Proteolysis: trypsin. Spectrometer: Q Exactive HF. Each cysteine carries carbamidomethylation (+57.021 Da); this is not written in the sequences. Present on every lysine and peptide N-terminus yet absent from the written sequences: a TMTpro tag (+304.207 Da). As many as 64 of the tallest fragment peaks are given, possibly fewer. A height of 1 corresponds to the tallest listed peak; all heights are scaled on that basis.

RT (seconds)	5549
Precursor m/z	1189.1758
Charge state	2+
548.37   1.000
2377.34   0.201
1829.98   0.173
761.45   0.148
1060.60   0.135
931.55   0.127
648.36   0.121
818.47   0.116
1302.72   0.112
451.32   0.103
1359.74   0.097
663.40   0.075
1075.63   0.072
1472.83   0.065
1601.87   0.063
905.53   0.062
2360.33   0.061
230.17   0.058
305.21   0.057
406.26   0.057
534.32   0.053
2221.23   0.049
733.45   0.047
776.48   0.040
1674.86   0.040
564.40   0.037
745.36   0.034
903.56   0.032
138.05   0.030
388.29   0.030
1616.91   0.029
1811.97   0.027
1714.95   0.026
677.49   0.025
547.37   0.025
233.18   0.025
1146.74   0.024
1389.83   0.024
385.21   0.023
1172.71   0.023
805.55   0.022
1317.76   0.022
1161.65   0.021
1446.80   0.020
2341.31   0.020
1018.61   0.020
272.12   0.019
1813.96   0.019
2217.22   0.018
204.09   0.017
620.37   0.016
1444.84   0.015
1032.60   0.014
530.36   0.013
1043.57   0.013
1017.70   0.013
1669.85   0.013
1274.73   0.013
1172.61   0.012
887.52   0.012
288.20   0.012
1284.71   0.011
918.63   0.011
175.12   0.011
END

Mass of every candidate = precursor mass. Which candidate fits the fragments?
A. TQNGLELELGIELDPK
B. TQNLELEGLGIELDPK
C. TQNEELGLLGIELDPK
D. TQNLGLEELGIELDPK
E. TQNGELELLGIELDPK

Answer: D, TQNLGLEELGIELDPK. Matched b and y ions per candidate: 19 for A, 18 for B, 16 for C, 23 for D and 16 for E.

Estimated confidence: confident, 99%
Interpreted peaks: 305.21: whole tag, 406.26: b1, 451.32: y1, 530.36: y2-18, 534.32: b2, 548.37: y2, 620.37: a3, 648.36: b3, 663.40: y3, 733.45: a4, 761.45: b4, 776.48: y4, 818.47: b5, 887.52: y5-18, 903.56: a6, 905.53: y5, 931.55: b6, 1018.61: y6, 1032.60: a7, 1043.57: b7-17, 1060.60: b7, 1075.63: y7, 1172.61: b8-17, 1274.73: a9, 1284.71: b9-18, 1302.72: b9, 1317.76: y9, 1359.74: b10, 1444.84: a11, 1446.80: y10, 1472.83: b11, 1601.87: b12, 1616.91: y12, 1714.95: b13, 1811.97: b14-18, 1829.98: b14, 2377.34: prec